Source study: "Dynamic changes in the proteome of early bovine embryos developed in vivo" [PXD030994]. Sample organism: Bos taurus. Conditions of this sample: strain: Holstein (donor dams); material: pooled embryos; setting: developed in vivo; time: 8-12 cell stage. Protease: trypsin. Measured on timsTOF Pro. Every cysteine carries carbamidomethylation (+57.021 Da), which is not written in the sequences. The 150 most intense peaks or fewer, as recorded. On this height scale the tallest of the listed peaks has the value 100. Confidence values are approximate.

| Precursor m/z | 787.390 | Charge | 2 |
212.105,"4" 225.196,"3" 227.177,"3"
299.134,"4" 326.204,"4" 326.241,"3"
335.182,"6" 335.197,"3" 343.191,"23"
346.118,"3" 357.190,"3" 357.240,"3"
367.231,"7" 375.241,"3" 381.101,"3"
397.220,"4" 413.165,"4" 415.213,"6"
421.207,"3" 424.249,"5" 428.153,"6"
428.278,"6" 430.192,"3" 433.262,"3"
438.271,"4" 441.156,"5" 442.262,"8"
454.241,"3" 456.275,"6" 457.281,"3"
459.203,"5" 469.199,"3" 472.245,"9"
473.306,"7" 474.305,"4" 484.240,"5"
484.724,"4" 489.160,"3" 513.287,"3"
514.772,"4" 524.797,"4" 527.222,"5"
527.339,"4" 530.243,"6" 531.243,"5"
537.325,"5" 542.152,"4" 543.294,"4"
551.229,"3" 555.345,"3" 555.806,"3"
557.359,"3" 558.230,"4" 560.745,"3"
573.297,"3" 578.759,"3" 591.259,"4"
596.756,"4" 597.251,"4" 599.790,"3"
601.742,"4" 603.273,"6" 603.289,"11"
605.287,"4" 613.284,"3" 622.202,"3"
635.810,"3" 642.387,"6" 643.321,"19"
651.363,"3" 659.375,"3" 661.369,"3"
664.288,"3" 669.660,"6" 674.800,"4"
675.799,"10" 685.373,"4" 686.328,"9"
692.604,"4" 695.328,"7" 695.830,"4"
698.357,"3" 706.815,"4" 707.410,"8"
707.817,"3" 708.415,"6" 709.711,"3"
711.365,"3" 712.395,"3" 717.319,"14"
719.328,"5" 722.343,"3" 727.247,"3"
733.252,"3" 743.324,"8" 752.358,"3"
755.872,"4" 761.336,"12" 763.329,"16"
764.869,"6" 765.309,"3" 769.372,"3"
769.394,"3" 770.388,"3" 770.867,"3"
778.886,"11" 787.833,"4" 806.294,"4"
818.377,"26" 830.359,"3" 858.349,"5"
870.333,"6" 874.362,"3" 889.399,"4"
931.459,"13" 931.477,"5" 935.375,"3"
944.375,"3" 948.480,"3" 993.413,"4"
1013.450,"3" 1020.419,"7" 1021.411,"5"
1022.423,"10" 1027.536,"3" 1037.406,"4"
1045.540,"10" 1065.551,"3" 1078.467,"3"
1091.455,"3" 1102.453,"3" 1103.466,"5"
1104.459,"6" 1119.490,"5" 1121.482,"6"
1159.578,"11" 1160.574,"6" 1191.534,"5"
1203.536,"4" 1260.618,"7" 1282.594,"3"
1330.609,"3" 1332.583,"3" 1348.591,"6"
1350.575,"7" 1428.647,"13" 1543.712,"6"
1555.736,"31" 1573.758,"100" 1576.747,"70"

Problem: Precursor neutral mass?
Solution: Using (m/z − 1.00728) × 2, the mass is 1572.765 Da.

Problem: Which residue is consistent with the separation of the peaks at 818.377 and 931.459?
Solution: Spacing 113.082 -> leucine or isoleucine (L/I), residue mass 113.084.

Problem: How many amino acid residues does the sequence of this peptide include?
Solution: Length: 14 residues.

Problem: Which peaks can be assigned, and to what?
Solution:
- y(4), 472.245
- y(5) +M, 603.289
- y(6) +N, 717.319
- y(7) +T, 818.377
- y(8) +L, 931.459
- y(10) +DL, 1159.578
- y(11) +T, 1260.618
- y(12)++ +E, 695.328
- b(4), 415.213
- b(5) +D, 530.243
- b(6) +L, 643.321
- y(4)-H2O, 454.241
- y(9)-NH3, 1027.536
- y(12)-H2O++, 686.328
- p-NH3++, 778.886
- y(12)++ isotope, 695.830
- y(10) isotope, 1160.574

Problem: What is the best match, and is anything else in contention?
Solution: ALETDLLTNMHTSK, probability 99%

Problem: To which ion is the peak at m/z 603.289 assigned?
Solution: Peak m/z 603.289 -> y(5): the last 5 residues (MHTSK), charge 1+.

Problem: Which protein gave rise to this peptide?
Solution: Neurotensin/neuromedin N (NTS, P01156), residues 32 to 45.

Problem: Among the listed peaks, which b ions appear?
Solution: b4, b5 and b6.

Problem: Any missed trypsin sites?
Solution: Missed sites: 0.